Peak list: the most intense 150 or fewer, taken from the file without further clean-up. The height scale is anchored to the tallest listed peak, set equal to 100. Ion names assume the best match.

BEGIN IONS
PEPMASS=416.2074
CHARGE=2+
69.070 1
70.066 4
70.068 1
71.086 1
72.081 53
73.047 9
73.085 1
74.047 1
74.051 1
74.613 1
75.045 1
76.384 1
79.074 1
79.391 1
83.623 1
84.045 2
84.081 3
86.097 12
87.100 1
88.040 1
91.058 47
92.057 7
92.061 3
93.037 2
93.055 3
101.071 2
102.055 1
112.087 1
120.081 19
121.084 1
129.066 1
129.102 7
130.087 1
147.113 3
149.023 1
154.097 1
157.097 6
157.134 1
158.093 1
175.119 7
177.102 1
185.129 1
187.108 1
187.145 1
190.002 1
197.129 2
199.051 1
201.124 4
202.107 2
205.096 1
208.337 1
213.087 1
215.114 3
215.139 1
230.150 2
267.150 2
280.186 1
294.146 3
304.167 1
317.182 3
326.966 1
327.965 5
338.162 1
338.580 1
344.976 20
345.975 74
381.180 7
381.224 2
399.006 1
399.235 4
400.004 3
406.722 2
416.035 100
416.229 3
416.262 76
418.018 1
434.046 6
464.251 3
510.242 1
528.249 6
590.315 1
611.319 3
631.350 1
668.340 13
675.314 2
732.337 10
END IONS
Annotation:
- Imm-V, 72.081
- Imm-V isotope, 73.085
- Imm-K-NH3, 84.081
- Imm-F, 120.081
- Imm-F isotope, 121.084
- a2, 129.102
- y1-NH3, 130.087
- y1, 147.113
- b2, 157.097
- y2-CH4SO, 230.150
- y2, 294.146
- b3, 304.167
- y3-CH4SO, 317.182
- y5++, 338.162
- y3, 381.180
- y4-CH4SO, 464.251
- y4-H2O, 510.242
- y4, 528.249
- y5-CH4SO, 611.319
- y6-CH4SO, 668.340
- y5, 675.314
- y6, 732.337
Peptide: VGFFSM(+15.99)K (0.99)
Modified residues: oxidation on M6
Elemental formula: C39H58N8O10S
Explained intensity: 25%
Backbone bonds with an ion: 6 of 6
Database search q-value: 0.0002
Precursor neutral mass: 830.400 Da
Residues the ladder does not order: none

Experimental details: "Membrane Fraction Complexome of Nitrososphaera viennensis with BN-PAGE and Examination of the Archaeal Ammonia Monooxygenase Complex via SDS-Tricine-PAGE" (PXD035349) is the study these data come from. Sample source (organism): Nitrososphaera viennensis EN76. Recorded for this sample: strain: EN76; material: membrane fraction; medium: freshwater medium with ammonium chloride and pyruvate; setting: continuous bioreactor culture; extract: n-dodecyl-beta-D-maltoside solubilised membrane proteins, gel bands. Proteins were cut into peptides with trypsin. Mass spectrometer used: Q Exactive HF. Fragment m/z values are singly charged equivalents where a charge could be assigned, and as recorded otherwise.